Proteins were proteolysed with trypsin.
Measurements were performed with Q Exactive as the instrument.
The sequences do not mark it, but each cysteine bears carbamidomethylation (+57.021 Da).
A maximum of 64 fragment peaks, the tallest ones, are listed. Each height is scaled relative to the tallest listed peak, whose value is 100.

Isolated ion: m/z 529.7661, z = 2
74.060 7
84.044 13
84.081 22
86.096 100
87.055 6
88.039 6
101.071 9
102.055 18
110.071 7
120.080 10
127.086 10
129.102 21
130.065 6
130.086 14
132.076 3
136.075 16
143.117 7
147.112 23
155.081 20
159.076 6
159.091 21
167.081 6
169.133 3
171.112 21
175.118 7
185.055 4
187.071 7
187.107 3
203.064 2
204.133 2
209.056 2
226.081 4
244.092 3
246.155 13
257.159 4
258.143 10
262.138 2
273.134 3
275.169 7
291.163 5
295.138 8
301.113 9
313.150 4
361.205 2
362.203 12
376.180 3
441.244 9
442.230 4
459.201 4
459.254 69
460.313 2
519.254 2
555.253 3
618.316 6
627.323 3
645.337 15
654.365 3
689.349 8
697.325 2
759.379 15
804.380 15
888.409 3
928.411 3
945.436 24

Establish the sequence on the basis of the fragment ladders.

The precursor has m/z 529.7661 and charge 2+, which gives a neutral mass of 1057.518 Da.

For the y series, read from the C-terminus and start from water plus a proton (19.018):
y1 147.112: +128.094 = K
y2 275.169: +128.057 = Q
y3 362.203: +87.034 = S
y4 459.254: +97.051 = P
y5 645.337: +186.083 = W
y6 759.379: +114.042 = N
y7 888.409: +129.030 = E
y8 945.436: +57.027 = G
Remainder from the last y ion to MH+: 113.09 = L/I

b series, N-terminal residue first, counted from a proton (1.007):
b2 171.112: +170.105 = possibly A + V, or G + L/I
b ion 697.325: +526.213 = a gap that this step does not resolve
Last b -> MH+ - H2O (whole peptide): 343.19 = a gap that this step does not resolve

The peptide matched here is LGENWPSQK; its mass is calculated as 1057.519 Da. Note that the steps do not separate L from I.

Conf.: 0.99
Peak annotations:
y1+: 147.112
y2+: 275.169
y3+: 362.203
y4+: 459.254
y5+: 645.337
y6+: 759.379
y7+: 888.409
y8+: 945.436
b2+: 171.112
b6+: 697.325
y1-H2O+: 129.102
y1-NH3+: 130.086
y2-H2O+: 257.159
y2-NH3+: 258.143
y4-H2O+: 441.244
y4-NH3+: 442.230
y5-H2O+: 627.323
y8-NH3+: 928.411
a2+: 143.117
GE-CO internal: 159.076
GE internal: 187.071
EN-H2O internal: 226.081
EN internal: 244.092
PSQ-H2O internal: 295.138
GEN internal: 301.113
PSQ internal: 313.150
immonium E-H2O: 84.044
immonium K-NH3: 84.081
immonium L/I: 86.096
immonium N: 87.055
immonium Q: 101.071
immonium E: 102.055
immonium W: 159.091